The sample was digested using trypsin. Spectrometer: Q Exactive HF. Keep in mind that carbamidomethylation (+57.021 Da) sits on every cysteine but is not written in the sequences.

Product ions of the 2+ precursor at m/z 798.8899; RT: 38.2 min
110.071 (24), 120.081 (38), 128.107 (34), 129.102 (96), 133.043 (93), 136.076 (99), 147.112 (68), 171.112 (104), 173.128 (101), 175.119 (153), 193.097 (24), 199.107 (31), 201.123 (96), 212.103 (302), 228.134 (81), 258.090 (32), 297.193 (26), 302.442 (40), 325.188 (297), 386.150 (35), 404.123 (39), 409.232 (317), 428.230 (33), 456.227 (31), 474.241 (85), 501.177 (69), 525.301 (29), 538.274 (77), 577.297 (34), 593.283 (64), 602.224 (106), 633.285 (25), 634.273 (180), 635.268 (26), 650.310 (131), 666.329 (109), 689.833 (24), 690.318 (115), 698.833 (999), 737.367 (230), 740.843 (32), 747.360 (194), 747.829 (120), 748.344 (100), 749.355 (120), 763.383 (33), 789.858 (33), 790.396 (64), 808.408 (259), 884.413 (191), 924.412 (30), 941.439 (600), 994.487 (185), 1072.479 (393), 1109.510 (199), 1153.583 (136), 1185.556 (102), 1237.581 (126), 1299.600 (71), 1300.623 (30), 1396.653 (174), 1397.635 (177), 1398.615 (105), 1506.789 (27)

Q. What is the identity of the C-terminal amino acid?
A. Residue: arginine (R).

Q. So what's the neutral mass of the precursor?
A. Subtract 1.00728 from the m/z and multiply the result by 2: 1595.765 Da.

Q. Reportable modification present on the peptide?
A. No, none.

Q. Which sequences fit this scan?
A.
  VTPNLMGHLCGNQR (99%)

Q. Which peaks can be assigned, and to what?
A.
- 110.07: H immonium
- 133.04: C(cam) immonium
- 171.11: internal-TP-CO
- 173.13: a2
- 175.12: y1
- 199.11: internal-TP
- 201.12: b2
- 212.10: internal-PN
- 228.13: internal-NL
- 325.19: internal-PNL
- 456.23: y4-H2O
- 474.24: y4
- 525.30: b5
- 593.28: y10++
- 634.27: y5
- 650.31: y11++
- 690.32: y12-NH3++
- 698.83: y12++
- 740.84: y13-NH3++
- 747.36: y6
- 749.36: y13++
- 884.41: y7
- 924.41: y8-NH3
- 941.44: y8
- 1072.48: y9
- 1185.56: y10
- 1299.60: y11
- 1396.65: y12

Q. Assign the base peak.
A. Peak m/z 698.833 -> y12++: the last 12 residues (PNLMGHLCGNQR), charge 2+.

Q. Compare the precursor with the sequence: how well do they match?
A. Calc. m/z 798.8903, error -0.5 ppm.

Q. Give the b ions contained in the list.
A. b2 and b5.